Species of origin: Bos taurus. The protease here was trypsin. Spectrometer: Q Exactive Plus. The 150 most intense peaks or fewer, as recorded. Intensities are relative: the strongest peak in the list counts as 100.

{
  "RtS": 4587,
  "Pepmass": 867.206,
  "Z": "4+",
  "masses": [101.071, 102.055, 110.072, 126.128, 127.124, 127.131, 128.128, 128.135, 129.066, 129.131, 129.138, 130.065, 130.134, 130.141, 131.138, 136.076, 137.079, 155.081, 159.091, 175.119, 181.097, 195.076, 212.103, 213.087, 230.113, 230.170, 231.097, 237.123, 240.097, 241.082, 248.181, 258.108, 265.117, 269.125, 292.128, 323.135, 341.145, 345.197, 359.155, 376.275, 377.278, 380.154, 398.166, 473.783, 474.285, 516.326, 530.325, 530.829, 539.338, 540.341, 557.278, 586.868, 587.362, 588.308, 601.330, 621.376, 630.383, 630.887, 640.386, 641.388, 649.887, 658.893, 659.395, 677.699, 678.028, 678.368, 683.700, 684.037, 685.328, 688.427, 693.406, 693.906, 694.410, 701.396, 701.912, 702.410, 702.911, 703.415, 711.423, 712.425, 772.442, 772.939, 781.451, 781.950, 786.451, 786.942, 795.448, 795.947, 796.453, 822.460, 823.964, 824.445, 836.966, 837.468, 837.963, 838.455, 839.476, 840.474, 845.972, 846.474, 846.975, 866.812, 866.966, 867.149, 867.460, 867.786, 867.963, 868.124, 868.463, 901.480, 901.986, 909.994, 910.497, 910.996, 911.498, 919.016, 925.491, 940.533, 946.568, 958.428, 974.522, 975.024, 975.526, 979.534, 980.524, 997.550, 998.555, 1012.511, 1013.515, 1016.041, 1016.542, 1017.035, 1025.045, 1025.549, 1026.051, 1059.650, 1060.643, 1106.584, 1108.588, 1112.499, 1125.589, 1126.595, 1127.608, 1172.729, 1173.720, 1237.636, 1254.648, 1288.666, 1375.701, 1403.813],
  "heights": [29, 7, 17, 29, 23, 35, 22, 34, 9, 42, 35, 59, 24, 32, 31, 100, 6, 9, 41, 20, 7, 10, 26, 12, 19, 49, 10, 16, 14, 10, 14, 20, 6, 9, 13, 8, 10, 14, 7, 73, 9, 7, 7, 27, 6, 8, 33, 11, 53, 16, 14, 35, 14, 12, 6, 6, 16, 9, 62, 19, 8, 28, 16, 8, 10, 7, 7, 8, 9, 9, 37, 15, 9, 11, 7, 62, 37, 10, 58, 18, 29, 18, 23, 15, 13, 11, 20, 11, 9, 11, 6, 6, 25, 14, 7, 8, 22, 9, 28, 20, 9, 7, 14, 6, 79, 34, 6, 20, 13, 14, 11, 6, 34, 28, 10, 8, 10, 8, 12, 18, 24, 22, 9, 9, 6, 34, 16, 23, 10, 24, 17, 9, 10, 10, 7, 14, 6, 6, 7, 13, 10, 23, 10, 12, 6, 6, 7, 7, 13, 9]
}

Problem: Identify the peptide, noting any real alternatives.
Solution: (tmt)-K(tmt)ETEILSGSWTEQTYQEGTQATYK(tmt) (0.99)

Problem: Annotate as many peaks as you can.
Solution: {"376.275": "y1", "539.338": "y2", "640.386": "y3", "711.423": "y4", "839.476": "y5", "940.533": "y6", "997.550": "y7", "1126.595": "y8", "1254.648": "y9", "946.568": "b4", "473.783": "b4^2", "1059.650": "b5", "530.325": "b5^2", "1172.729": "b6", "586.868": "b6^2", "630.383": "b7^2", "658.893": "b8^2", "1403.813": "b9", "702.410": "b9^2", "795.448": "b10^2", "845.972": "b11^2", "910.497": "b12^2", "974.522": "b13^2", "1025.045": "b14^2", "1106.584": "b15^2", "693.406": "y4-H2O", "822.460": "y5-NH3", "979.534": "y7-H2O", "980.524": "y7-NH3", "1108.588": "y8-H2O", "1237.636": "y9-NH3", "621.376": "b7-H2O^2", "649.887": "b8-H2O^2", "786.451": "b10-H2O^2", "786.942": "b10-NH3^2", "836.966": "b11-H2O^2", "901.480": "b12-H2O^2", "1016.041": "b14-H2O^2", "212.103": "internal QT-H2O", "213.087": "internal ET-H2O", "230.113": "internal QT", "231.097": "internal ET", "237.123": "internal TY-CO", "240.097": "internal EQ-H2O", "258.108": "internal EQ", "265.117": "internal TY", "292.128": "internal YQ", "341.145": "internal TEQ-H2O", "359.155": "internal TEQ", "101.071": "imm Q", "102.055": "imm E", "136.076": "imm Y", "159.091": "imm W", "230.170": "tag ion", "126.128": "reporter ion", "127.124": "reporter ion", "127.131": "reporter ion", "128.128": "reporter ion", "128.135": "reporter ion", "129.131": "reporter ion", "129.138": "reporter ion", "130.134": "reporter ion", "130.141": "reporter ion", "131.138": "reporter ion", "137.079": "imm Y isotope", "377.278": "y1 isotope", "474.285": "b4^2 isotope", "530.829": "b5^2 isotope", "540.341": "y2 isotope", "630.887": "b7^2 isotope", "641.388": "y3 isotope", "659.395": "b8^2 isotope", "694.410": "y4-H2O isotope", "702.911": "b9^2 isotope", "703.415": "b9^2 2nd isotope", "712.425": "y4 isotope", "795.947": "b10^2 isotope", "796.453": "b10^2 2nd isotope", "837.468": "b11-H2O^2 isotope", "837.963": "b11-H2O^2 2nd isotope", "840.474": "y5 isotope", "846.474": "b11^2 isotope", "846.975": "b11^2 2nd isotope", "901.986": "b12-H2O^2 isotope", "910.996": "b12^2 isotope", "911.498": "b12^2 2nd isotope", "975.024": "b13^2 isotope", "975.526": "b13^2 2nd isotope", "998.555": "y7 isotope", "1016.542": "b14-H2O^2 isotope", "1025.549": "b14^2 isotope", "1026.051": "b14^2 2nd isotope"}

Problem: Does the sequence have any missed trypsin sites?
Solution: The chain stayed uncut after K1, which makes 1.